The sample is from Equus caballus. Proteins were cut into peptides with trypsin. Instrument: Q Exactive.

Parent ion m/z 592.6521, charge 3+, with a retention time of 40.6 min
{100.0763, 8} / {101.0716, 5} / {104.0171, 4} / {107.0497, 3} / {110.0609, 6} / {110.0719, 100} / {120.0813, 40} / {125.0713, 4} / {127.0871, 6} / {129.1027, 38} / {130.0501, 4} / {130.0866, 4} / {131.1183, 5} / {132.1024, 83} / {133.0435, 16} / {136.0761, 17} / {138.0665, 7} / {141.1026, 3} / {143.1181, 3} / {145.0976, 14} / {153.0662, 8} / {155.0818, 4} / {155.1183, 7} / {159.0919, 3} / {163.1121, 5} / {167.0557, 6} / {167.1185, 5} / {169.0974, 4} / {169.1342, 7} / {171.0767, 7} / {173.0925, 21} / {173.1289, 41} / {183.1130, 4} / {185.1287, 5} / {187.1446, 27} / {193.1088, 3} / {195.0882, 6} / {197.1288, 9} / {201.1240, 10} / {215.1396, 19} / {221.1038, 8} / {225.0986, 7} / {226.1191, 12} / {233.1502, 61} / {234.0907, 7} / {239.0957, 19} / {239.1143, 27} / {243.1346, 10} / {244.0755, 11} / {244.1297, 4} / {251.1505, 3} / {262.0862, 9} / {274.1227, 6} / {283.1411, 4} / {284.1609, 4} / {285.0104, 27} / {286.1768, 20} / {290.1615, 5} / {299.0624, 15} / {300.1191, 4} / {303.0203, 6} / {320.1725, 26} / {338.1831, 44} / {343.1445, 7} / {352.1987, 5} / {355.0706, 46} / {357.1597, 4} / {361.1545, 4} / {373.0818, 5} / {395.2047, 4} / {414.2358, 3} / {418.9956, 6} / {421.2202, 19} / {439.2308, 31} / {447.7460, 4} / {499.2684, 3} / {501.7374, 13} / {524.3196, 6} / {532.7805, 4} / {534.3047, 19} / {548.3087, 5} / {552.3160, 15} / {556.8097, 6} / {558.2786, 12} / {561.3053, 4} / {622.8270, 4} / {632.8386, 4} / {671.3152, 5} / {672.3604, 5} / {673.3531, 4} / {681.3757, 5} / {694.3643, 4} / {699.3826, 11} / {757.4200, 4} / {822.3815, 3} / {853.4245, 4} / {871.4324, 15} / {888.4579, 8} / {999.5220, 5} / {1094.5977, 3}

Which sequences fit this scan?
  SLHTLFGDKLC[Carbamidomethyl]TVATL	99%

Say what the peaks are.
110.0719 = H immonium | 120.0813 = F immonium | 132.1024 = y1+ | 133.0435 = C(cam) immonium | 145.0976 = internal AT-CO | 155.0818 = internal AT-H2O | 173.0925 = internal AT | 173.1289 = a2+ | 183.1130 = b2-H2O+ | 201.1240 = b2+ | 215.1396 = y2-H2O+ | 221.1038 = internal HT-H2O | 233.1502 = y2+ | 234.0907 = internal C[Carbamidomethyl]T-CO | 239.1143 = internal HT | 244.0755 = internal C[Carbamidomethyl]T-H2O | 244.1297 = internal DK | 251.1505 = internal LH | 262.0862 = internal C[Carbamidomethyl]T | 274.1227 = internal LC[Carbamidomethyl] | 286.1768 = y3-H2O+ | 320.1725 = b3-H2O+ | 338.1831 = b3+ | 343.1445 = internal C[Carbamidomethyl]TV-H2O | 352.1987 = internal LHT | 361.1545 = internal C[Carbamidomethyl]TV | 414.2358 = internal GDKL | 421.2202 = b4-H2O+ | 439.2308 = b4+ | 499.2684 = internal HTLF | 524.3196 = a5+ | 534.3047 = b5-H2O+ | 552.3160 = b5+ | 556.8097 = b10++ | 681.3757 = b6-H2O+ | 699.3826 = b6+ | 853.4245 = b8-H2O+ | 871.4324 = b8+ | 999.5220 = b9+ | 1094.5977 = b10-H2O+